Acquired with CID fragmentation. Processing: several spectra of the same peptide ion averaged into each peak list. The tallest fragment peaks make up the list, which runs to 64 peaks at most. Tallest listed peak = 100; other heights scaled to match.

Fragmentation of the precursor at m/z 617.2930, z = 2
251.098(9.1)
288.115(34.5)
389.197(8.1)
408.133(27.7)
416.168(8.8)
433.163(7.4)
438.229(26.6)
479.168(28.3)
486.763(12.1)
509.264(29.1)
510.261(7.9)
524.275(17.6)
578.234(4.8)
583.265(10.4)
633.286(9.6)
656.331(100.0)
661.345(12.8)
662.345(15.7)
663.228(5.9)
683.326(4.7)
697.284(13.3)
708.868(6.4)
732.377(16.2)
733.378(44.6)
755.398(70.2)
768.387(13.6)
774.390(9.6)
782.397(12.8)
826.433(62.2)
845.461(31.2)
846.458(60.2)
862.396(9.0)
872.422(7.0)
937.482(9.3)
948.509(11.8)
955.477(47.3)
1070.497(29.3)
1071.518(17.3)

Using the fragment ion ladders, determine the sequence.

The precursor appears at m/z 617.2930 with charge 2+; its neutral mass is 1232.571 Da.

Series: y; read from: C-terminus; start: water plus a proton (19.018):
y(n) 438.229: +419.211 = an open gap
y(n) 509.264: +71.035 = A
y(n) 656.331: +147.067 = F
y(n) 755.398: +99.067 = V
y(n) 826.433: +71.035 = A
y(n) 955.477: +129.044 = E
y(n) 1070.497: +115.020 = D
What is left from the last y ion to MH+: 163.08 = Y

Starting from a proton (1.007), the b series reads from the N-terminus:
b(n) 408.133: +407.126 = an open gap
b(n) 479.168: +71.035 = A
b(n) 578.234: +99.066 = V

Combined: YDEAVFA[419.211]. These steps give only the mass of each gap.

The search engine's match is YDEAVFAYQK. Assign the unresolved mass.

419.211 = YQK (calculated 419.217)
Its calculated mass is 1232.571 Da, and the precursor gives 1232.571.

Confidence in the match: 0.99
Marked peaks:
438.23	y3
509.26	y4
656.33	y5
755.40	y6
826.43	y7
955.48	y8
1070.50	y9
408.13	b3
479.17	b4
578.23	b5
251.10	a2
510.26	y4 M+1
1071.52	y9 M+1